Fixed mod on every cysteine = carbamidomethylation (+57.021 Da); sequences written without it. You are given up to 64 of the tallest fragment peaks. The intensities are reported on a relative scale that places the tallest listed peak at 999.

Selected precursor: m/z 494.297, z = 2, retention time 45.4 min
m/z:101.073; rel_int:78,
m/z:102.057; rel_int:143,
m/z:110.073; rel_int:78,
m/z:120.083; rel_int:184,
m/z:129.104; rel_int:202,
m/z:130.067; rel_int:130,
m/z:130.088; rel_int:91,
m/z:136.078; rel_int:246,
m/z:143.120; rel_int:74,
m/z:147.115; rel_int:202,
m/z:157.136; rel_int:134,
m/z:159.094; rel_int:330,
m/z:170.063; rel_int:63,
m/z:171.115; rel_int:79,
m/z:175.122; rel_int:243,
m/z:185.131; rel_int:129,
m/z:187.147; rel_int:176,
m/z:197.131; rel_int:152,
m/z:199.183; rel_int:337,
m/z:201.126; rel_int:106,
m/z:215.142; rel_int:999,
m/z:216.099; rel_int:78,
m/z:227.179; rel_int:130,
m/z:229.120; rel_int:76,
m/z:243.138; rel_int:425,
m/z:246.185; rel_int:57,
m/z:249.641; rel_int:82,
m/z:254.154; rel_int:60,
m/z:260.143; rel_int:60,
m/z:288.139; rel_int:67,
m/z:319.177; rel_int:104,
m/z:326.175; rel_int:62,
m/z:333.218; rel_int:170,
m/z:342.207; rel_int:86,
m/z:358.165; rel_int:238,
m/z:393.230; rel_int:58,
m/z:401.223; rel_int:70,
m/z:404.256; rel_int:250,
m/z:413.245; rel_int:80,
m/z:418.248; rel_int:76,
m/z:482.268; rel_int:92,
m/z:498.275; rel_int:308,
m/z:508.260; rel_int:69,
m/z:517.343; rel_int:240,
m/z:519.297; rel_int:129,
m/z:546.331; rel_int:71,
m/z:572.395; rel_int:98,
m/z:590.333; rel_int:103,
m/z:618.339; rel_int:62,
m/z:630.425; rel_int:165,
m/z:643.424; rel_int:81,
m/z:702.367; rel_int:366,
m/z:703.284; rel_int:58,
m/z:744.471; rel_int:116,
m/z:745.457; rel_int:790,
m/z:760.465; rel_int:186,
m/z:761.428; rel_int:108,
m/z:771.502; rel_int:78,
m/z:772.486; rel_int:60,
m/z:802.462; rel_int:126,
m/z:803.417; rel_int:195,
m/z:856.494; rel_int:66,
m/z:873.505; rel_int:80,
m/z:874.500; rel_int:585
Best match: IEDIIASVK 99%
Modifications: none
Calculated mass: 986.5648 Da
Matched intensity: 54%
Observed mass: 986.579 Da
Specificity: one end was not made by the enzyme
Assignments: {"y1": 147.115, "y2": 246.185, "y3": 333.218, "y4": 404.256, "y5": 517.343, "y6": 630.425, "y7": 745.457, "y8": 874.500, "b2": 243.138, "b3": 358.165, "y1-H2O": 129.104, "y1-NH3": 130.088, "y8-H2O": 856.494, "a2": 215.142, "internal IA-CO": 157.136, "internal IA": 185.131, "internal II-CO": 199.183, "internal DI-CO": 201.126, "internal II": 227.179, "internal DI": 229.120, "internal DII": 342.207, "internal DIIA": 413.245, "immonium E": 102.057}

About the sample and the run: Recorded for this sample: material: bacterial cells; medium: meat simulation medium; time: exponential growth phase. Proteolysis was carried out with trypsin. MS/MS on Q Exactive HF-X, fragmentation by HCD.